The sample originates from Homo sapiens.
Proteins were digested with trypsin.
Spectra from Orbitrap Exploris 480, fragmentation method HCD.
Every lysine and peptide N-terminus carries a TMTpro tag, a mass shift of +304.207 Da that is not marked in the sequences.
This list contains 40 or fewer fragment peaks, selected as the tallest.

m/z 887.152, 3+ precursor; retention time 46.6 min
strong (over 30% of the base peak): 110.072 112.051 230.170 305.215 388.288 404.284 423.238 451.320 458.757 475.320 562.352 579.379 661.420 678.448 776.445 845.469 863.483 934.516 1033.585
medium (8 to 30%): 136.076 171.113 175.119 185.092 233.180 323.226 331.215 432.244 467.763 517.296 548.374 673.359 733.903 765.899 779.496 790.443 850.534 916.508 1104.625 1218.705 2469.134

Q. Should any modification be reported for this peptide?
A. Yes, list oxidation on M16.

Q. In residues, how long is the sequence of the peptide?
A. 21 amino acid residues.

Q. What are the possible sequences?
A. VASVDSAVAATTPTSM(ox)ATVQK, very high, 99%

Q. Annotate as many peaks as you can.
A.
171.113,internal AV
305.215,cleaved tag
331.215,y3-NH3²⁺
404.284,b1
451.320,y1
475.320,b2
562.352,b3
579.379,y2
661.420,b4
678.448,y3
733.903,y11-H2O²⁺
776.445,b5
779.496,y4
845.469,b6-H2O
850.534,y5
863.483,b6
916.508,b7-H2O
934.516,b7
1033.585,b8
1104.625,b9
1218.705,y9-CH4SO

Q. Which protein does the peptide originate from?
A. Protein CUSTOS (CUSTOS, Q96C57), residues 200 to 220.

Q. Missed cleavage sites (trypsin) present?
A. Count: 0.